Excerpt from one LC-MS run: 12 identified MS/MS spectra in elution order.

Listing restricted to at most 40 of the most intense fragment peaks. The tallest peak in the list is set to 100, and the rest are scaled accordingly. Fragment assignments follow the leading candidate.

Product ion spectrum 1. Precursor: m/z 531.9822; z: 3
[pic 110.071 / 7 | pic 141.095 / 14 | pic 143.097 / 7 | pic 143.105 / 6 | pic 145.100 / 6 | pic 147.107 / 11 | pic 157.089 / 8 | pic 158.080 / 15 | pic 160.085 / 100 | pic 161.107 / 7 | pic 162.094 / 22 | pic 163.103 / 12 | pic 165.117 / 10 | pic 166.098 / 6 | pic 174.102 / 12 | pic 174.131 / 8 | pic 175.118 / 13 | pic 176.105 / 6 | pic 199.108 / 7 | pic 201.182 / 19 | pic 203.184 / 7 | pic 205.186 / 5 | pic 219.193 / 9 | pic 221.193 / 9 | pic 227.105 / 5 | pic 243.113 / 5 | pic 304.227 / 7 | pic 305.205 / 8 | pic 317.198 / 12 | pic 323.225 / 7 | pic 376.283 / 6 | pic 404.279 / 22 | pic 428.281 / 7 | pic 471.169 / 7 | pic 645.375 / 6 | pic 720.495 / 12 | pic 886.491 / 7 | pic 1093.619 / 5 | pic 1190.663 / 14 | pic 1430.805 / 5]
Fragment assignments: 175.118 y1; 376.283 a1; 404.279 b1; 720.495 y3; 1093.619 y6; 1190.663 y7
Call: [+304.2054]-VPEEDLK[+304.2054]R
Confidence: 98%
Other candidates: -
Modified residues: an iTRAQ 8-plex tag on the N-terminus and an iTRAQ 8-plex tag on K7 | Taxon: Mus musculus

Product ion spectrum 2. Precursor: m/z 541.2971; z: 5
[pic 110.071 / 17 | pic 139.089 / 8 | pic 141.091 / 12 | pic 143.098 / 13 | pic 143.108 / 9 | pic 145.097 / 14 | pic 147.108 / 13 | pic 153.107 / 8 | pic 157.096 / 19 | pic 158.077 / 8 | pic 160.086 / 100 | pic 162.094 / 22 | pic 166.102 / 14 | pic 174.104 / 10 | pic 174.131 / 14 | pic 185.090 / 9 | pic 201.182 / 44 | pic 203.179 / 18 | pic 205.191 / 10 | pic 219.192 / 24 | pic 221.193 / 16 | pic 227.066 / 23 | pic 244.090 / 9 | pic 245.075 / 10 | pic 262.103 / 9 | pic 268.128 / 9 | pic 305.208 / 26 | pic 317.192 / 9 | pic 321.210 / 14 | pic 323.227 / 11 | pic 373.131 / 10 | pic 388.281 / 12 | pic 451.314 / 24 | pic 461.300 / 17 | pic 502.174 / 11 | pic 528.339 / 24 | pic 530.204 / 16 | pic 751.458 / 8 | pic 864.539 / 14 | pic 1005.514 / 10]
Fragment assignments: 227.066 b2-H2O; 245.075 b2; 305.208 intact tag; 373.131 b3; 451.314 y1; 502.174 b4; 528.339 y4²⁺; 1005.514 b6
Call: [+42.0106]-SDQEAK[+304.2054]PSTEDLGDK[+304.2054]K[+304.2054]
Confidence: 90%
Other candidates: -
Modified residues: acetylation on the N-terminus, an iTRAQ 8-plex tag on K6, an iTRAQ 8-plex tag on K15 and an iTRAQ 8-plex tag on K16

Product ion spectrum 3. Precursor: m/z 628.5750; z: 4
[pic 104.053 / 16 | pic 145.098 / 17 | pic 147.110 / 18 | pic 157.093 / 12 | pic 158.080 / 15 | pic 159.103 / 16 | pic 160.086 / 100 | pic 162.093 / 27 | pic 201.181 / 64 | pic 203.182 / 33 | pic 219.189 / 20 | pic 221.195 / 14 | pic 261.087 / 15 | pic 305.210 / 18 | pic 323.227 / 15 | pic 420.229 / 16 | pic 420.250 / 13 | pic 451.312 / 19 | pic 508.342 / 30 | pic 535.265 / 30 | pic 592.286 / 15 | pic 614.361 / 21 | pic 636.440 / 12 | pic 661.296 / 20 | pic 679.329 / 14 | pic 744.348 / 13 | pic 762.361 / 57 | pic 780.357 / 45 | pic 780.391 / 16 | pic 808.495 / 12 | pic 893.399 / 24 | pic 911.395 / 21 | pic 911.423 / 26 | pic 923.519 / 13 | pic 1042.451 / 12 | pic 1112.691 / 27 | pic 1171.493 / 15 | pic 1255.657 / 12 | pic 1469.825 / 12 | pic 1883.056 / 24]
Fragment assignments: 104.053 imm(M); 305.210 intact tag; 451.312 y1; 508.342 y2; 535.265 b2; 592.286 b3; 614.361 y6²⁺; 679.329 b4; 762.361 b5-H2O; 780.357 b5; 893.399 b6-H2O; 911.395 b6; 1042.451 b7; 1112.691 y5; 1171.493 b8; 1469.825 y8
Call: [+304.2054]-DDGSTMMEIDGDK[+304.2054]GK[+304.2054]
Confidence: 99%
Other candidates: -
Modified residues: an iTRAQ 8-plex tag on the N-terminus, an iTRAQ 8-plex tag on K13 and an iTRAQ 8-plex tag on K15 | Taxon: Mus musculus

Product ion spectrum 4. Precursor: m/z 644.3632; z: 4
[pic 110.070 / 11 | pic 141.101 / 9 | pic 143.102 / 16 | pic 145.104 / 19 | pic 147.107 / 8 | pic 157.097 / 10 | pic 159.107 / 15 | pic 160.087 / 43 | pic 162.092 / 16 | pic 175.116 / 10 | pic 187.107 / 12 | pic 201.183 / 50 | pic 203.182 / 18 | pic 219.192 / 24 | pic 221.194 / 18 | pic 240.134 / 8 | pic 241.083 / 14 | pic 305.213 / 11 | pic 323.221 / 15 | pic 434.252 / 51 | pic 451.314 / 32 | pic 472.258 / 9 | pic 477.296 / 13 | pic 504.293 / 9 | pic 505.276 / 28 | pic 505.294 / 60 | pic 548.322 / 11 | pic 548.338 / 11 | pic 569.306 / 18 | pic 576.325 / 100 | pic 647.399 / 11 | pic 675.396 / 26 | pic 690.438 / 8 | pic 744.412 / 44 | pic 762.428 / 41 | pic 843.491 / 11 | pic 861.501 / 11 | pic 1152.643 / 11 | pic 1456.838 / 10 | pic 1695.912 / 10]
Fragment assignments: 187.107 int. VS; 305.213 intact tag; 434.252 b1; 451.314 y1; 477.296 a2; 505.294 b2; 548.338 a3; 576.325 b3; 647.399 a4; 675.396 b4; 744.412 b5-H2O; 762.428 b5; 843.491 b6-H2O; 861.501 b6; 1456.838 y7; 1695.912 y9-H2O
Call: [+304.2054]-EAAVSVQEESDLEK[+304.2054]K[+304.2054]
Confidence: 99%
Other candidates: -
Modified residues: an iTRAQ 8-plex tag on the N-terminus, an iTRAQ 8-plex tag on K14 and an iTRAQ 8-plex tag on K15 | Taxon: Mus musculus

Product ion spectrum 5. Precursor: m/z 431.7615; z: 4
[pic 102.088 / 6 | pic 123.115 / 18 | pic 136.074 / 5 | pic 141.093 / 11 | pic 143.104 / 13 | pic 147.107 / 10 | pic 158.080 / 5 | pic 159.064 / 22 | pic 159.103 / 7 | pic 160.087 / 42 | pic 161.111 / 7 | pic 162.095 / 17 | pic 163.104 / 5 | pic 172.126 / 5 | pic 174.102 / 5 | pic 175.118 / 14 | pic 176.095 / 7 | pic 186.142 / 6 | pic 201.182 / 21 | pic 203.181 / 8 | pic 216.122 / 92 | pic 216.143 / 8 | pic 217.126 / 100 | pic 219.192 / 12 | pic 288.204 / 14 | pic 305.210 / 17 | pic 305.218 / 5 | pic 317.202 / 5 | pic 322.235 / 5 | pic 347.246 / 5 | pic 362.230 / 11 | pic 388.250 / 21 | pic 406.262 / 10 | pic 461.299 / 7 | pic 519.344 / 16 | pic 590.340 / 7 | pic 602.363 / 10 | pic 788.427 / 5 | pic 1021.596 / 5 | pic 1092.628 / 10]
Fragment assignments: 175.118 y1; 288.204 y2; 406.262 b1; 519.344 b2; 1021.596 y6; 1092.628 y7
Call: [+304.2054]-TLLADK[+304.2054]GEIR
Confidence: 90%
Other candidates: -
Modified residues: an iTRAQ 8-plex tag on the N-terminus and an iTRAQ 8-plex tag on K6

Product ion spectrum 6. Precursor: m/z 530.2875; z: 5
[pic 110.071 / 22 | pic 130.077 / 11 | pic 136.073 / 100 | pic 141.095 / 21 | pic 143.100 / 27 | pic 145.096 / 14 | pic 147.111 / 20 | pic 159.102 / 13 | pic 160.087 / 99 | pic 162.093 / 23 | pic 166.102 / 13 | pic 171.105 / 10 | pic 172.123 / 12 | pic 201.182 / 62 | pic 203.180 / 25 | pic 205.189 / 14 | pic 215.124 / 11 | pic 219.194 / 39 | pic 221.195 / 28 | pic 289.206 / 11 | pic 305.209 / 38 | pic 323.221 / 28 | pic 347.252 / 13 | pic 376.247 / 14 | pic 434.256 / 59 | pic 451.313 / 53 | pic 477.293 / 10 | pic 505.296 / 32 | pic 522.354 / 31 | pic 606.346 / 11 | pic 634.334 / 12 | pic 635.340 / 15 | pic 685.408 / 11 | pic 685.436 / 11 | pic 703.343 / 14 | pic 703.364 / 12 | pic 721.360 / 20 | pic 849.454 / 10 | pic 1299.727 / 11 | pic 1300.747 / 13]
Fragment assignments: 136.073 imm(Y); 434.256 b1; 451.313 y1; 477.293 a2; 505.296 b2; 522.354 y2; 606.346 a3; 634.334 b3; 685.408 y3; 703.364 b4-H2O; 721.360 b4; 1300.747 b6
Call: [+304.2054]-EAESFK[+304.2054]EQGNAYYAK[+304.2054]
Confidence: 99%
Other candidates: -
Modified residues: an iTRAQ 8-plex tag on the N-terminus, an iTRAQ 8-plex tag on K6 and an iTRAQ 8-plex tag on K15 | Taxon: Mus musculus

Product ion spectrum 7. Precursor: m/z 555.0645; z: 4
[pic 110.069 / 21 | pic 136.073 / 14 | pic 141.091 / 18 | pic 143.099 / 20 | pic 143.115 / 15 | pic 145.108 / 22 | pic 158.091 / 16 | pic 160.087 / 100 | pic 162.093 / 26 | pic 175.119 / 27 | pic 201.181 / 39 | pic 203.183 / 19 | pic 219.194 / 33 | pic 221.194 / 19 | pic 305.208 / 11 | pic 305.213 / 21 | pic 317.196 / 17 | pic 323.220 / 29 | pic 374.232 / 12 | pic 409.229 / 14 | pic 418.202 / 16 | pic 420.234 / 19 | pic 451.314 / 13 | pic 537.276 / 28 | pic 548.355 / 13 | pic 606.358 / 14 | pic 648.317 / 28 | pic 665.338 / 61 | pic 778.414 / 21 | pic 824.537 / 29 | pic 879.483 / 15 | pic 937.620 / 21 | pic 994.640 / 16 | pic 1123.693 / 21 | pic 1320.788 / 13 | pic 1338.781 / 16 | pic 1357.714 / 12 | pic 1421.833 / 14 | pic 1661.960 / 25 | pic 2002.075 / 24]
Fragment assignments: 158.091 y1-NH3; 175.119 y1; 305.213 intact tag; 537.276 y4; 648.317 y5-NH3; 665.338 y5; 778.414 y6; 824.537 b2; 879.483 y7; 937.620 b3; 994.640 b4; 1123.693 b5; 1320.788 b7-H2O; 1338.781 b7; 1421.833 b8-H2O
Call: [+304.2054]-SK[+304.2054]LGESQTLQQFSR
Confidence: 99%
Other candidates: -
Modified residues: an iTRAQ 8-plex tag on the N-terminus and an iTRAQ 8-plex tag on K2 | Taxon: Mus musculus

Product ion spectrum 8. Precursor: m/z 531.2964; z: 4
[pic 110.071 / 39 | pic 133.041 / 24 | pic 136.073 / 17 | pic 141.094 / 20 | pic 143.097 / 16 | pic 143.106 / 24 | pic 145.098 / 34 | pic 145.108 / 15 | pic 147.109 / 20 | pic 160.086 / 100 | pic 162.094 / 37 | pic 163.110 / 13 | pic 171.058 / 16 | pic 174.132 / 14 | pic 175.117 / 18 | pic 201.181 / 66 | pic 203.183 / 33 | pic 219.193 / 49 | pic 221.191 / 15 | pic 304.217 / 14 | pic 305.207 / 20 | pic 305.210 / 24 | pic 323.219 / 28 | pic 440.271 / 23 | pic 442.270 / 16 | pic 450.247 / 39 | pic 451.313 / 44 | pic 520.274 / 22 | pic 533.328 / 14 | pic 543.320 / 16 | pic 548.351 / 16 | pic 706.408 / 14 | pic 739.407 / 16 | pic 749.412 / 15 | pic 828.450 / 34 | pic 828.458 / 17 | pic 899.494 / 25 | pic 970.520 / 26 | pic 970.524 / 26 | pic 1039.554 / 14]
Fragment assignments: 110.071 imm(H); 305.210 intact tag; 442.270 b1; 450.247 b6²⁺; 451.313 y1; 543.320 b2; 749.412 y4-NH3; 828.450 b5; 899.494 b6; 970.524 b7
Call: [+304.2054]-HTLDGAAC[+57.0215]LLNSNK[+304.2054]
Confidence: 99%
Other candidates: -
Modified residues: an iTRAQ 8-plex tag on the N-terminus, carbamidomethylation on C8 and an iTRAQ 8-plex tag on K14 | Taxon: Mus musculus

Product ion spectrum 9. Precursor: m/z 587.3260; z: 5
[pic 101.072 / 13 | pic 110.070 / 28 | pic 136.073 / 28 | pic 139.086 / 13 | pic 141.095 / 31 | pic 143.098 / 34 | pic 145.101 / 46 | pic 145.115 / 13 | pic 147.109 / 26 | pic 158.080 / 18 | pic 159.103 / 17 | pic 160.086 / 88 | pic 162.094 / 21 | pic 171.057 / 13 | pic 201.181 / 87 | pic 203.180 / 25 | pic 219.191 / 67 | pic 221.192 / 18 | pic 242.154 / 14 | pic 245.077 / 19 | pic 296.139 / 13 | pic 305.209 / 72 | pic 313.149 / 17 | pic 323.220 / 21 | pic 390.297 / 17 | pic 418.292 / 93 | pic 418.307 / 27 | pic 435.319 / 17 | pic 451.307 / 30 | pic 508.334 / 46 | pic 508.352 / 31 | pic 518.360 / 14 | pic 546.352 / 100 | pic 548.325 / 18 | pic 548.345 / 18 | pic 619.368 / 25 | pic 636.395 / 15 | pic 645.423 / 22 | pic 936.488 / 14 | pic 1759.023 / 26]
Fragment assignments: 136.073 imm(Y); 305.209 intact tag; 313.149 int. PTN; 390.297 a1; 418.292 b1; 451.307 y1; 508.334 y2; 518.360 a2; 546.352 b2; 619.368 y3-NH3; 636.395 y3; 645.423 b3; 936.488 b11²⁺
Call: [+304.2054]-LQVASDENYK[+304.2054]DPTNLQGK[+304.2054]
Confidence: 90%
Other candidates: -
Modified residues: an iTRAQ 8-plex tag on the N-terminus, an iTRAQ 8-plex tag on K10 and an iTRAQ 8-plex tag on K18 | Taxon: Mus musculus

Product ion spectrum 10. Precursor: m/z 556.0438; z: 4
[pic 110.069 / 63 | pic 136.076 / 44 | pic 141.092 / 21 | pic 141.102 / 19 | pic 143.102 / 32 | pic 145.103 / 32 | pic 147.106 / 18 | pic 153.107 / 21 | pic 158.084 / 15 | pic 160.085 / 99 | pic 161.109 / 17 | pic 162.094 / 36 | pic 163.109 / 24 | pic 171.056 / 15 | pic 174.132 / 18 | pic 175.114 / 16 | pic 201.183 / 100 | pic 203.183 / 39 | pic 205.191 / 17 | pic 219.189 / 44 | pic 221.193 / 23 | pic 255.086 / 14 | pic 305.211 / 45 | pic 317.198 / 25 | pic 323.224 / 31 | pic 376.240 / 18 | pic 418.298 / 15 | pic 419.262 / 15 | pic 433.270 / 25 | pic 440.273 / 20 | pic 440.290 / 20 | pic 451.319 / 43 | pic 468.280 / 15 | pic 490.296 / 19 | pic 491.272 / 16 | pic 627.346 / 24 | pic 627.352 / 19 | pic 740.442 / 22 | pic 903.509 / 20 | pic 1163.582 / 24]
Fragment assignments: 110.069 imm(H); 136.076 imm(Y); 305.211 intact tag; 433.270 b1; 451.319 y1; 490.296 b2; 627.352 b3; 740.442 b4; 903.509 b5; 1163.582 b7
Call: [+304.2054]-QGHIYMEMNFTNK[+304.2054]
Confidence: 90%
Other candidates: -
Modified residues: an iTRAQ 8-plex tag on the N-terminus and an iTRAQ 8-plex tag on K13 | Taxon: Mus musculus

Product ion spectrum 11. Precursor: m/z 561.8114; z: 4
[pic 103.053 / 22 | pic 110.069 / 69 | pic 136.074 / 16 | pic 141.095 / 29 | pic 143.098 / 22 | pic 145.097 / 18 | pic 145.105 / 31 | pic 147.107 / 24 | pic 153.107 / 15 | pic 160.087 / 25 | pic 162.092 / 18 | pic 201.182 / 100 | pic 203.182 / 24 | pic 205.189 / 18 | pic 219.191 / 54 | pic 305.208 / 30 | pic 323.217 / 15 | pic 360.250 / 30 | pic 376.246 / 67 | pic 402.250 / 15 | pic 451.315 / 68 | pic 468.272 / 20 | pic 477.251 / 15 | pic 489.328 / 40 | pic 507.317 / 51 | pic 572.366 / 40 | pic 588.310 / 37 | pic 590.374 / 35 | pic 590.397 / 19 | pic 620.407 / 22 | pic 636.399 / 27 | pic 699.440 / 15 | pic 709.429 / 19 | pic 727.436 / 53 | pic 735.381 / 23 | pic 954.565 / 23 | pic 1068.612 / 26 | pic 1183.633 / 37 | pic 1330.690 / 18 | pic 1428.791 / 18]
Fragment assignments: 110.069 imm(H); 305.208 intact tag; 376.246 b1; 451.315 y1; 489.328 b2; 572.366 b3-H2O; 588.310 y7²⁺; 590.374 b3; 636.399 y3; 699.440 a4; 709.429 b4-H2O; 727.436 b4; 954.565 b6; 1068.612 b7
Call: [+304.2054]-AITHLNNNFMFGQK[+304.2054] selected as M+1
Confidence: 90%
Other candidates: -
Modified residues: an iTRAQ 8-plex tag on the N-terminus and an iTRAQ 8-plex tag on K14

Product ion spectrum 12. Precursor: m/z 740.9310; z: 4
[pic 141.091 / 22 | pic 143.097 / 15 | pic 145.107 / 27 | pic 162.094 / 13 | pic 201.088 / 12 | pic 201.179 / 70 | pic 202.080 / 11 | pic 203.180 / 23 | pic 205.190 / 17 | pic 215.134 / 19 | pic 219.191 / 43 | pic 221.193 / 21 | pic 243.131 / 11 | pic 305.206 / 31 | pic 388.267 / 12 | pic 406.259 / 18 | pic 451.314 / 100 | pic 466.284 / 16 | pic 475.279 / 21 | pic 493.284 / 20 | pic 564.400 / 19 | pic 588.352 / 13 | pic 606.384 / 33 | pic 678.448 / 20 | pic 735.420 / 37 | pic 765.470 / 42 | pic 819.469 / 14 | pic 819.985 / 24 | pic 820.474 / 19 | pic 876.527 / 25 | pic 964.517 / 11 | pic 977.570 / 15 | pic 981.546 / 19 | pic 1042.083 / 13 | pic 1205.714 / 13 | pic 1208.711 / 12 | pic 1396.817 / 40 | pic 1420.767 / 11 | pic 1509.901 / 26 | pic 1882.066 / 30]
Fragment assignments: 201.088 int. AE; 202.080 int. SN; 406.259 b1; 451.314 y1; 475.279 b2-H2O; 493.284 b2; 564.400 y2; 606.384 b3; 678.448 y3; 735.420 b4; 765.470 y4; 819.985 b9²⁺; 876.527 b10²⁺; 964.517 b6; 977.570 b12²⁺; 1042.083 b13²⁺; 1396.817 b7; 1509.901 b8
Call: [+304.2054]-TSLETQK[+304.2054]LELMAEISNLK[+304.2054]
Confidence: 99%
Other candidates: -
Modified residues: an iTRAQ 8-plex tag on the N-terminus, an iTRAQ 8-plex tag on K7 and an iTRAQ 8-plex tag on K18 | Taxon: Mus musculus

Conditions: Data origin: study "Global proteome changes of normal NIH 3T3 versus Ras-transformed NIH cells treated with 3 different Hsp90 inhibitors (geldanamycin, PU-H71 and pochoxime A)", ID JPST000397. In terms of species, the sample is from Mus musculus. Recorded for this sample: material: cultured fibroblast cells; time: 24 h treatment; medium: DMEM with 10% fetal bovine serum; mixed in run: normal NIH-3T3 and Ras-transformed NIH-3T3 cells treated with vehicle (DMSO), geldanamycin, PU-H71 or pochoxime A. Peptides were produced with trypsin as the protease. The instrument in this experiment was TripleTOF 5600.